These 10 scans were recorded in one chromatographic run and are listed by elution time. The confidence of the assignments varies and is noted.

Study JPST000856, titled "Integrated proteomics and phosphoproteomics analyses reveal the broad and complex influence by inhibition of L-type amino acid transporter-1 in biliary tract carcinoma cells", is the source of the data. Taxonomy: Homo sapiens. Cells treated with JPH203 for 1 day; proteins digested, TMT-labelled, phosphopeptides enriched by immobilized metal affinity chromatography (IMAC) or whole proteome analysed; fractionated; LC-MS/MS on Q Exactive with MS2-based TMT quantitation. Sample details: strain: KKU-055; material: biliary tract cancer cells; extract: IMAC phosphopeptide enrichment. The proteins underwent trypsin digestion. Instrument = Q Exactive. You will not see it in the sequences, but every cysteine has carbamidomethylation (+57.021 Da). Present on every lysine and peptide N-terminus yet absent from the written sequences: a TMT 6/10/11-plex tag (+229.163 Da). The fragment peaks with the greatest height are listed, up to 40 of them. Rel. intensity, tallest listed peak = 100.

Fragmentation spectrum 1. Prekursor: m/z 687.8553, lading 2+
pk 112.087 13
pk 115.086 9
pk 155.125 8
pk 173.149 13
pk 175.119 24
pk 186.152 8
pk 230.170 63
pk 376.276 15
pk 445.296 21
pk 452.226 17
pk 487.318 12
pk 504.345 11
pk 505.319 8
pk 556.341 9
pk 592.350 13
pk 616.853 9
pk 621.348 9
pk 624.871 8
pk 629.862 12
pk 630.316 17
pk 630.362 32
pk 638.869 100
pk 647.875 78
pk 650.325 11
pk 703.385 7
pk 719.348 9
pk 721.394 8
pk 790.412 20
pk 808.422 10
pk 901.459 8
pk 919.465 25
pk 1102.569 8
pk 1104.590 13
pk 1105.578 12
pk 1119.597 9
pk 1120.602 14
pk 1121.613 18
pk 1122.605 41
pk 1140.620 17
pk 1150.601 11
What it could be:
  TRS(ph)ESEK [0.90]
  T(ph)RSESEK [0.10]
PTMs: phosphorylation on S3; Elemental formula: C48[13C]8H98N13[15N]2O22P; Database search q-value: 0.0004
Marked peaks under the best match:
| m/z | ion |
|---|---|
| 376.276 | y1 |
| 505.319 | y2 |
| 592.350 | y3 |
| 721.394 | y4 |
| 487.318 | b2 |
| 703.385 | y4-H2O |
| 790.412 | y5-H3PO4 |
| 556.341 | b3-H3PO4 |
| 901.459 | b6-H3PO4 |
| 638.869 | precursor-H3PO4^2 |
| 112.087 | imm R-NH3 |
| 230.170 | tag ion |

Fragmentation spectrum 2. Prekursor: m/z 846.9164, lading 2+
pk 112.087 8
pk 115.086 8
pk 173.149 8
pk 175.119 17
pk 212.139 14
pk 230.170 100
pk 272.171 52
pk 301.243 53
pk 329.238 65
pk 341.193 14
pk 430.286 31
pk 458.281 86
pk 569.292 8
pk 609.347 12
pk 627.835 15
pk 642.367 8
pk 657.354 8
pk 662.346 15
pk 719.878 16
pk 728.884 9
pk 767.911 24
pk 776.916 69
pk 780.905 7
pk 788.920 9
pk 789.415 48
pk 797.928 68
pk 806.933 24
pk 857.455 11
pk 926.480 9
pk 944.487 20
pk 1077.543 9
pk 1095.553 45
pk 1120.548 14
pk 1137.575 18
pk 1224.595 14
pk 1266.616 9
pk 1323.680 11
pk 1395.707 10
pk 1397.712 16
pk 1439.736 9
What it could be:
  VEPSSQSPGRS(ph)PR [0.99]
PTMs: phosphorylation on S11; Elemental formula: C64[13C]4H115N21[15N]O26P; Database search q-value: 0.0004
Marked peaks:
| m/z | ion |
|---|---|
| 175.119 | y1 |
| 272.171 | y2 |
| 329.238 | b1 |
| 458.281 | b2 |
| 642.367 | b4 |
| 857.455 | b6 |
| 944.487 | b7 |
| 627.835 | b10^2 |
| 341.193 | y3-H3PO4 |
| 1137.575 | y11-H3PO4 |
| 569.292 | y11-H3PO4^2 |
| 1266.616 | y12-H3PO4 |
| 926.480 | b7-H2O |
| 1323.680 | b11-H3PO4 |
| 662.346 | b11-H3PO4^2 |
| 301.243 | a1 |
| 430.286 | a2 |
| 797.928 | precursor-H3PO4^2 |
| 112.087 | imm R-NH3 |
| 230.170 | tag ion |

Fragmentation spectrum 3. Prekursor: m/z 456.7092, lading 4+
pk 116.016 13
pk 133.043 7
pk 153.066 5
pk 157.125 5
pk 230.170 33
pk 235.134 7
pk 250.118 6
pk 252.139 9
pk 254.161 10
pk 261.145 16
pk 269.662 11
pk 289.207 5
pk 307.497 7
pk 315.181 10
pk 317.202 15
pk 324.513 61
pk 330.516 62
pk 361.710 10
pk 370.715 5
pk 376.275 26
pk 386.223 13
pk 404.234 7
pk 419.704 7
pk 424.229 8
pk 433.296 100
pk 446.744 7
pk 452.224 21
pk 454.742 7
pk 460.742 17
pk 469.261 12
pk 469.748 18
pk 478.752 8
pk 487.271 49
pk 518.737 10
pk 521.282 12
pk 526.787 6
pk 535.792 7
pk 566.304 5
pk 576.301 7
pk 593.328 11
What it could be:
  SST(ph)PRES(ph)PCGK [0.95]
PTMs: phosphorylation on T3 and phosphorylation on S7; Elemental formula: C63[13C]8H122N18[15N]2O29P2S; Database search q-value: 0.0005
Marked peaks:
| m/z | ion |
|---|---|
| 376.275 | y1 |
| 433.296 | y2 |
| 593.328 | y3 |
| 317.202 | b1 |
| 404.234 | b2 |
| 419.704 | b5^2 |
| 576.301 | y3-NH3 |
| 386.223 | b2-H2O |
| 487.271 | b3-H3PO4 |
| 370.715 | b5-H3PO4^2 |
| 518.737 | b7-H3PO4^2 |
| 289.207 | a1 |
| 133.043 | imm C(cam) |
| 230.170 | tag ion |

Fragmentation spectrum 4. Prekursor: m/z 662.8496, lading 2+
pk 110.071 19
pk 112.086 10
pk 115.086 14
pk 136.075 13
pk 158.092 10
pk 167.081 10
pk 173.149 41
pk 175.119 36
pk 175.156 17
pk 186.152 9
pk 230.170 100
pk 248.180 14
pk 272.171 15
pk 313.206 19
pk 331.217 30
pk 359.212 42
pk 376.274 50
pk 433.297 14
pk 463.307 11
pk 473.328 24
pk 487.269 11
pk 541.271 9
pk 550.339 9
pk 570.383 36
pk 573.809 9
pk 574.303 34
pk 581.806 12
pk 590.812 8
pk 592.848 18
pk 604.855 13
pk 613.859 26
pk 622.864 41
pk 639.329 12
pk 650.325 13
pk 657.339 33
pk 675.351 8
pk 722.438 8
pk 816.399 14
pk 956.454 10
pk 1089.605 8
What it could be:
  EQST(ph)PPK [0.98]
PTMs: phosphorylation on T4; Elemental formula: C49[13C]8H96N11[15N]2O20P; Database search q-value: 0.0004
Marked peaks:
| m/z | ion |
|---|---|
| 376.274 | y1 |
| 473.328 | y2 |
| 570.383 | y3 |
| 359.212 | b1 |
| 487.269 | b2 |
| 574.303 | b3 |
| 657.339 | b4-H3PO4 |
| 331.217 | a1 |
| 613.859 | precursor-H3PO4^2 |
| 230.170 | tag ion |

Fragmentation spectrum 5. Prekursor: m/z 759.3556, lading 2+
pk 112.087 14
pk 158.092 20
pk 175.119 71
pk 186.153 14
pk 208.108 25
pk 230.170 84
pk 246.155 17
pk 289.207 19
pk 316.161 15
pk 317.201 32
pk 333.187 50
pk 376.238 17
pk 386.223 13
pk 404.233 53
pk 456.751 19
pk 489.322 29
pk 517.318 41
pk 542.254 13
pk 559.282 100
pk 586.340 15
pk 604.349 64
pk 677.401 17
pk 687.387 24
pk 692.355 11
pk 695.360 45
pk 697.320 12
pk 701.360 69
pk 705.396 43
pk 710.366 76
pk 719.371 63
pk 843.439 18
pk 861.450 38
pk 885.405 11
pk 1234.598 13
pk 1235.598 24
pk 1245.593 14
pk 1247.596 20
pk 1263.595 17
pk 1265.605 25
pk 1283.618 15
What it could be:
  SSLSTSS(ph)PESAR [0.90]
  SSLSTS(ph)SPESAR [0.05]
PTMs: phosphorylation on S7; Elemental formula: C55[13C]4H102N16[15N]O27P
Marked peaks under the best match:
| m/z | ion |
|---|---|
| 175.119 | y1 |
| 246.155 | y2 |
| 333.187 | y3 |
| 559.282 | y5 |
| 317.201 | b1 |
| 404.233 | b2 |
| 517.318 | b3 |
| 604.349 | b4 |
| 705.396 | b5 |
| 158.092 | y1-NH3 |
| 316.161 | y3-NH3 |
| 542.254 | y5-NH3 |
| 386.223 | b2-H2O |
| 586.340 | b4-H2O |
| 687.387 | b5-H2O |
| 861.450 | b7-H3PO4 |
| 289.207 | a1 |
| 376.238 | a2 |
| 489.322 | a3 |
| 677.401 | a5 |
| 710.366 | precursor-H3PO4^2 |
| 112.087 | imm R-NH3 |
| 230.170 | tag ion |

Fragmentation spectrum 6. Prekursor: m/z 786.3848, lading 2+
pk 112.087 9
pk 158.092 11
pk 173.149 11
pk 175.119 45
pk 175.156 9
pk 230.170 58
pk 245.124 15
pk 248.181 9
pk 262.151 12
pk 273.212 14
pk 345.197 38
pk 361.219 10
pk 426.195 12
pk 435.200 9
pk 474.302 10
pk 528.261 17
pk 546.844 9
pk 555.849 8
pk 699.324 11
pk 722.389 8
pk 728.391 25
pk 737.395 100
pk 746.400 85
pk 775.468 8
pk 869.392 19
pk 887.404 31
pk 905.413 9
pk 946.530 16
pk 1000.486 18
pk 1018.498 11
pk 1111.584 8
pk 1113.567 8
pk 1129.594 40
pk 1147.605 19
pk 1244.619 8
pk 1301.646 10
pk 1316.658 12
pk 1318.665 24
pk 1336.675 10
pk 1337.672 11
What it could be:
  DGGS(ph)GNSTIIVSR [0.99]
PTMs: phosphorylation on S4; Elemental formula: C58[13C]4H108N18[15N]O26P; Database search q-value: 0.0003
Marked peaks:
| m/z | ion |
|---|---|
| 175.119 | y1 |
| 262.151 | y2 |
| 361.219 | y3 |
| 474.302 | y4 |
| 775.468 | y7 |
| 946.530 | y9 |
| 345.197 | b1 |
| 158.092 | y1-NH3 |
| 245.124 | y2-NH3 |
| 1129.594 | y12-H3PO4 |
| 528.261 | b4-H3PO4 |
| 699.324 | b6-H3PO4 |
| 887.404 | b8-H3PO4 |
| 1000.486 | b9-H3PO4 |
| 1113.567 | b10-H3PO4 |
| 737.395 | precursor-H3PO4^2 |
| 112.087 | imm R-NH3 |
| 230.170 | tag ion |

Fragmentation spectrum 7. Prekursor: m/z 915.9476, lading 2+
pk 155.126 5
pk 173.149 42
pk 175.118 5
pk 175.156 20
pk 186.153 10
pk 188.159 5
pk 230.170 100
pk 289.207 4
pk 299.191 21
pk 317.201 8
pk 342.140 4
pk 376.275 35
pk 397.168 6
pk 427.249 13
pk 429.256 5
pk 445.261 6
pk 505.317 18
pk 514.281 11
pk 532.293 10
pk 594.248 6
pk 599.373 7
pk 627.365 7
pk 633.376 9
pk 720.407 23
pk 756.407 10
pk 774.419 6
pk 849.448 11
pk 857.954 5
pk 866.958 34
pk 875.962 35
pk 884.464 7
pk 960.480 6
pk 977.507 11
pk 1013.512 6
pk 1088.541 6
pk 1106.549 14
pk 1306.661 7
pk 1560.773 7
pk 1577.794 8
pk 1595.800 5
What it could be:
  S(ph)QSIEQESQEK [0.95]
PTMs: phosphorylation on S1; Elemental formula: C67[13C]8H126N17[15N]2O31P; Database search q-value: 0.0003
Marked peaks:
| m/z | ion |
|---|---|
| 376.275 | y1 |
| 505.317 | y2 |
| 633.376 | y3 |
| 720.407 | y4 |
| 849.448 | y5 |
| 977.507 | y6 |
| 1106.549 | y7 |
| 1306.661 | y9 |
| 397.168 | b1 |
| 960.480 | y6-NH3 |
| 1088.541 | y7-H2O |
| 427.249 | b2-H3PO4 |
| 514.281 | b3-H3PO4 |
| 594.248 | b3-H2O |
| 627.365 | b4-H3PO4 |
| 756.407 | b5-H3PO4 |
| 884.464 | b6-H3PO4 |
| 1013.512 | b7-H3PO4 |
| 866.958 | precursor-H3PO4^2 |
| 230.170 | tag ion |

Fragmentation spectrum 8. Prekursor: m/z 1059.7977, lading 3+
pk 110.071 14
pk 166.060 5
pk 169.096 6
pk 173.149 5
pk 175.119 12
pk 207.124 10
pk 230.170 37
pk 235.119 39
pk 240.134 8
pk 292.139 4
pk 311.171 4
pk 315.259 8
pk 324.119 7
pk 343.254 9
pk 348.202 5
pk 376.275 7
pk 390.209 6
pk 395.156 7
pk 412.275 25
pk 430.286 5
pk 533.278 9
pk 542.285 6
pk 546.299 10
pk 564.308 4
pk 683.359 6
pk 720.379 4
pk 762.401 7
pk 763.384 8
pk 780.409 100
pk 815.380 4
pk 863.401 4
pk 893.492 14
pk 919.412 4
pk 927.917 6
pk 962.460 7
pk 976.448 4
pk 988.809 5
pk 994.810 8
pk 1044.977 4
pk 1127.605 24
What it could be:
  LSPERSS(ph)DSES(ph)NENEPHLPHGVSQR [0.15]
  LSPERSS(ph)DS(ph)ESNENEPHLPHGVSQR [0.15]
  LSPERS(ph)SDS(ph)ESNENEPHLPHGVSQR [0.15]
  LSPERS(ph)SDSES(ph)NENEPHLPHGVSQR [0.15]
  something unlisted [0.40]
Marked peaks under the best match:
| m/z | ion |
|---|---|
| 175.119 | y1 |
| 390.209 | y3 |
| 546.299 | y5 |
| 683.359 | y6 |
| 780.409 | y7 |
| 893.492 | y8 |
| 1127.605 | y10 |
| 564.308 | y10^2 |
| 343.254 | b1 |
| 430.286 | b2 |
| 762.401 | y7-H2O |
| 763.384 | y7-NH3 |
| 412.275 | b2-H2O |
| 542.285 | b8-H3PO4^2 |
| 315.259 | a1 |
| 207.124 | int. PH-CO |
| 235.119 | int. PH |
| 292.139 | int. PHG |
| 348.202 | int. PHL |
| 110.071 | imm H |
| 230.170 | tag ion |

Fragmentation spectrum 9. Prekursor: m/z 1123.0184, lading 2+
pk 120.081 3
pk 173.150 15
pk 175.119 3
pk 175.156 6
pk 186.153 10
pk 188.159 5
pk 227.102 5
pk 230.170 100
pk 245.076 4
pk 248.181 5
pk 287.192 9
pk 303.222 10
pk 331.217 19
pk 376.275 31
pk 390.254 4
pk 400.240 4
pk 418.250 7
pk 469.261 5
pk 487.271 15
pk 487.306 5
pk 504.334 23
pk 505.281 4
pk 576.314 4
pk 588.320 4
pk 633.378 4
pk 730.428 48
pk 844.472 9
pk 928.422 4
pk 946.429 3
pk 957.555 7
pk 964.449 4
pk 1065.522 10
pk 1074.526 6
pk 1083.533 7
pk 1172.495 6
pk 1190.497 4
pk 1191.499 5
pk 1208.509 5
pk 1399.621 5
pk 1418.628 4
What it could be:
  TSST(ph)NEDEDLNPEQK [0.85]
  TSS(ph)TNEDEDLNPEQK [0.15]
PTMs: phosphorylation on T4; Elemental formula: C83[13C]8H148N21[15N]2O40P; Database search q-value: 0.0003
Marked peaks under the best match:
| m/z | ion |
|---|---|
| 376.275 | y1 |
| 504.334 | y2 |
| 633.378 | y3 |
| 730.428 | y4 |
| 844.472 | y5 |
| 957.555 | y6 |
| 331.217 | b1 |
| 418.250 | b2 |
| 505.281 | b3 |
| 487.306 | y2-NH3 |
| 400.240 | b2-H2O |
| 487.271 | b3-H2O |
| 588.320 | b4-H3PO4 |
| 946.429 | b7-H3PO4 |
| 1190.497 | b9-H3PO4 |
| 303.222 | a1 |
| 390.254 | a2 |
| 227.102 | int. PE |
| 245.076 | int. ED |
| 230.170 | tag ion |

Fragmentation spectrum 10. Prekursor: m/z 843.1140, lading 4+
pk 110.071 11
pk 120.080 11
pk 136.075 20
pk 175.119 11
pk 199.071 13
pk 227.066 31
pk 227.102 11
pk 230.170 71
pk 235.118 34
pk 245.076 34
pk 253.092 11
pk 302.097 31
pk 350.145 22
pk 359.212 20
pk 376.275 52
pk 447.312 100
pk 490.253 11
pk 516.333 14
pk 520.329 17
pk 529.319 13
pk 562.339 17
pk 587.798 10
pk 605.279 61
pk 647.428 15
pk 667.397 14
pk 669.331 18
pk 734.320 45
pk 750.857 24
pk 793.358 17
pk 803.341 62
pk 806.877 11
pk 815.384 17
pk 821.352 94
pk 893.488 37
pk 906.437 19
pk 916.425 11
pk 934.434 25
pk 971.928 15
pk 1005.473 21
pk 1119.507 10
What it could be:
  EMDESLANLS(ph)EDEYY(ph)SEEERNAK [0.20]
  EMDESLANLSEDEY(ph)YS(ph)EEERNAK [0.15]
  EMDESLANLS(ph)EDEY(ph)YSEEERNAK [0.15]
  EMDESLANLSEDEYY(ph)S(ph)EEERNAK [0.15]
  something unlisted [0.35]
Marked peaks under the best match:
| m/z | ion |
|---|---|
| 376.275 | y1 |
| 447.312 | y2 |
| 359.212 | b1 |
| 490.253 | b2 |
| 605.279 | b3 |
| 734.320 | b4 |
| 821.352 | b5 |
| 934.434 | b6 |
| 1005.473 | b7 |
| 1119.507 | b8 |
| 587.798 | y8-NH3^2 |
| 803.341 | b5-H2O |
| 916.425 | b6-H2O |
| 793.358 | a5 |
| 906.437 | a6 |
| 227.066 | int. DE-H2O |
| 245.076 | int. DE |
| 136.075 | imm Y |
| 230.170 | tag ion |